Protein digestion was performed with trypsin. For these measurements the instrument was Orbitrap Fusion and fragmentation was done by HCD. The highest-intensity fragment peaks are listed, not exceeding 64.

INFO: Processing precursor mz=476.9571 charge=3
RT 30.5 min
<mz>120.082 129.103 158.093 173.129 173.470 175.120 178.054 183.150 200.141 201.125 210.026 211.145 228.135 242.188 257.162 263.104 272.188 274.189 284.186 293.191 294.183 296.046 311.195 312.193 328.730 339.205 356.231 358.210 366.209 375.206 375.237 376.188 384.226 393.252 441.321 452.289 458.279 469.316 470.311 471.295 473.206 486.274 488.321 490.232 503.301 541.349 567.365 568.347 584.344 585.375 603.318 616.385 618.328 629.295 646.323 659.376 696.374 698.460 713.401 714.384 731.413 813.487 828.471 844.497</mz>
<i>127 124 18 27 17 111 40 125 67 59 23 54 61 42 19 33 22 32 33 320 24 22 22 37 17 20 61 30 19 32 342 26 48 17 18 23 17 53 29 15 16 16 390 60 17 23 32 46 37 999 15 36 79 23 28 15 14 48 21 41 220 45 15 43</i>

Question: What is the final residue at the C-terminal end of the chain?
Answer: That is arginine (R).

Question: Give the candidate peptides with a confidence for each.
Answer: LKNLFDLPLTVR
Confidence in the match: 95%

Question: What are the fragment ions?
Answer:
- y5, 585.375
- y4, 488.321
- y3, 375.237
- y5²⁺, 293.191
- b6, 731.413
- imm. F, 120.082
- LP-CO internal, 183.150
- y1, 175.120
- NL-CO internal, 200.141
- NL internal, 228.135
- b3, 356.231
- NLFD internal, 490.232
- TV internal, 201.125
- LP internal, 211.145
- b4, 469.316
- y6, 698.460
- y5-NH3, 568.347
- y7, 813.487
- b7, 844.497
- b2, 242.188
- b6-NH3, 714.384
- PLT internal, 312.193
- b5, 616.385
- FD internal, 263.104
- y5-H2O²⁺, 284.186
- NLF internal, 375.206
- y5-H2O, 567.365
- y2, 274.189
- y3-NH3, 358.210
- y4-H2O, 470.311
- TV-CO internal, 173.129
- LFD internal, 376.188
- PLT-H2O internal, 294.183
- b4-NH3, 452.289
- b6-H2O, 713.401
- b3-NH3, 339.205
- y2-NH3, 257.162
- b6²⁺, 366.209
- a4, 441.321
- y1-NH3, 158.093
- KNLF internal, 503.301
- y4-NH3, 471.295

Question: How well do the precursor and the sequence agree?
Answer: The deviation from the calculated m/z of 476.9573 is -0.4 ppm.

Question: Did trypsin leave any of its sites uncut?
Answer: Missed cleavage count: 1; located after K2.